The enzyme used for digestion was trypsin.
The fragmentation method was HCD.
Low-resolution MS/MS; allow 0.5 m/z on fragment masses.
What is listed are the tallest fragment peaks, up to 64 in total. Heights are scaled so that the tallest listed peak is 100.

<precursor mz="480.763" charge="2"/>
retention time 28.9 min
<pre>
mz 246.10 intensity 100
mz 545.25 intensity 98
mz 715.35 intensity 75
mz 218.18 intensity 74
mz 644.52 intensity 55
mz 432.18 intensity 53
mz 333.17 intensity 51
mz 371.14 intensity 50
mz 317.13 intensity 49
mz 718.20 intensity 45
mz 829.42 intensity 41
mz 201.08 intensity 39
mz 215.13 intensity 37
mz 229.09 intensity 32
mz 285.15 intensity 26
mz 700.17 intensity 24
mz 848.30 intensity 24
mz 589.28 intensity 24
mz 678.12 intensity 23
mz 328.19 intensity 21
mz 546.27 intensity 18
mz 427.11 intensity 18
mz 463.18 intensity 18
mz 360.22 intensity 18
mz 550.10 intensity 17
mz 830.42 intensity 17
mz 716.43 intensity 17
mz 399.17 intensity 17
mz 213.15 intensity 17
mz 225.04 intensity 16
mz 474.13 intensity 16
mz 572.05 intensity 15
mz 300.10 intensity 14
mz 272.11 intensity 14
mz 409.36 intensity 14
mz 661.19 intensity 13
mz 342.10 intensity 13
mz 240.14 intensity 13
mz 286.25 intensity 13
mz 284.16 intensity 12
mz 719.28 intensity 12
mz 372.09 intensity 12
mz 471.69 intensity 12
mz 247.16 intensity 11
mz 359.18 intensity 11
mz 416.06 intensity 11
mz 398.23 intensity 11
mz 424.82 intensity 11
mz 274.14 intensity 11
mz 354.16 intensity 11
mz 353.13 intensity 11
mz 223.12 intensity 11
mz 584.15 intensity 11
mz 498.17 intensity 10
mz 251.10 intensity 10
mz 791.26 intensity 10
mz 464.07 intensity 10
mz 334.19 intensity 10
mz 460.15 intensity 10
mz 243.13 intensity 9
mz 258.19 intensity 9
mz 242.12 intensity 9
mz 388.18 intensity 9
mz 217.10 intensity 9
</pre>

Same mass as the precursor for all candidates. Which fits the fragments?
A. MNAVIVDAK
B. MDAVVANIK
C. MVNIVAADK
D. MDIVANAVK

A, sequence MNAVIVDAK. Matched b and y fragment ions: 11 for A, 3 for B, 2 for C and 7 for D.

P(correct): 99%
Assignments: 201.08 = y2-NH3, 218.18 = y2, 229.09 = b2-NH3, 246.10 = b2, 300.10 = b3-NH3, 317.13 = b3, 333.17 = y3, 398.23 = b4-H2O, 399.17 = b4-NH3, 432.18 = y4, 471.69 = prec-H2O++, 545.25 = y5, 546.27 = y5 13C, 644.52 = y6, 715.35 = y7, 716.43 = y7 13C, 829.42 = y8, 830.42 = y8 13C